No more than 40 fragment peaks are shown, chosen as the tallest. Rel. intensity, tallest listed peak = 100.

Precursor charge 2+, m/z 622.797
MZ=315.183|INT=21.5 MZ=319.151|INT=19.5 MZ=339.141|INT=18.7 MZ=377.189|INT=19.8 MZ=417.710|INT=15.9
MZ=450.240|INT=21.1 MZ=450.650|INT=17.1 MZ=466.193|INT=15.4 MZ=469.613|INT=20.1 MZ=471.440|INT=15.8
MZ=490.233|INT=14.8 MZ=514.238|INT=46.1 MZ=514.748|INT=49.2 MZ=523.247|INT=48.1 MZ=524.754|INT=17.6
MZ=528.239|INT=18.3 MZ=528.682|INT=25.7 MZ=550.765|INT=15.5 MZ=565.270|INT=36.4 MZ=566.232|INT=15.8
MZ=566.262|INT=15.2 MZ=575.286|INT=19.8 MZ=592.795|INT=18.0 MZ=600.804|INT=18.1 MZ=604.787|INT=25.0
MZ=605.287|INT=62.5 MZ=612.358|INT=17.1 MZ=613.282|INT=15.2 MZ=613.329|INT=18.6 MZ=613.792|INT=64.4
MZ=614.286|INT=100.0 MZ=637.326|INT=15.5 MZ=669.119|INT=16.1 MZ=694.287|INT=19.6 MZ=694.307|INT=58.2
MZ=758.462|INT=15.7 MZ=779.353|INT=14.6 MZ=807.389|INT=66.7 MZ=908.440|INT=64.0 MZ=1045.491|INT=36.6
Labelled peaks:
m/z 450.240: y(3) +FQR
m/z 565.270: y(4) +D
m/z 694.307: y(5) +E
m/z 807.389: y(6) +L
m/z 908.440: y(7) +T
m/z 1045.491: y(8) +H
m/z 523.247: y(8)++
m/z 339.141: y(5)-NH3++
m/z 319.151: b(3)-H2O
m/z 613.792: precursor-H2O++
m/z 614.286: precursor-NH3++
Sequence: QAHTLEDFQR
Confidence in the match: confident, 99%
Mods: none
Monoisotopic mass: 1243.5945 Da
Intensity explained: 46%
Backbone bonds with an ion: 6 of 9
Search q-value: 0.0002
Neutral mass: 1243.579 Da
Order not shown by the fragments: Q1-A2, F8-R10

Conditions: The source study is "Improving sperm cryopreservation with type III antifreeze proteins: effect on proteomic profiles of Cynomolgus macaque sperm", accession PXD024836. Proteins were cut into peptides with trypsin. Note that the instrument was timsTOF Pro.